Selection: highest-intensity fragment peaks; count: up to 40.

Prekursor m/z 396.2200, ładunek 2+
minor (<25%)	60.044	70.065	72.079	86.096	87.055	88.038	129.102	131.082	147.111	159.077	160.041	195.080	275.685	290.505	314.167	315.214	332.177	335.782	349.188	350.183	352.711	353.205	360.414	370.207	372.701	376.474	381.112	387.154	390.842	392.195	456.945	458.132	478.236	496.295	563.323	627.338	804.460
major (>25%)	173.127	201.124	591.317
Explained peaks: 60.044 a1, 86.096 immonium L/I, 129.102 y1-H2O, 147.111 y1, 173.127 a2, 201.124 b2, 349.188 y3, 478.236 y4, 591.317 y5
Leading candidate: SIIEAMK (probable)
PTMs: none | Protein: Ureidoglycolate hydrolase (L484_016363, W9QEA9) | Protein positions: 394-400 | Residues whose order the peaks leave open: S1-I2, A5-M6

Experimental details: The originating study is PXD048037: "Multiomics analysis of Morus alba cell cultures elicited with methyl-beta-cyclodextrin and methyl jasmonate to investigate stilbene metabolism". The specimen is from Morus alba. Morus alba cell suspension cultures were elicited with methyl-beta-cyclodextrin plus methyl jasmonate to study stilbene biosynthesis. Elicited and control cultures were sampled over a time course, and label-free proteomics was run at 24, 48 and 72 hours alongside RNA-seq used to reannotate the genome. The sample: material: suspension culture cells; extract: total protein, phenol extraction, tryptic digest; treatment: control (unelicited); time: 72 h. Protease: trypsin. Spectra were recorded on 6550 iFunnel Q-TOF LC/MS using CID fragmentation.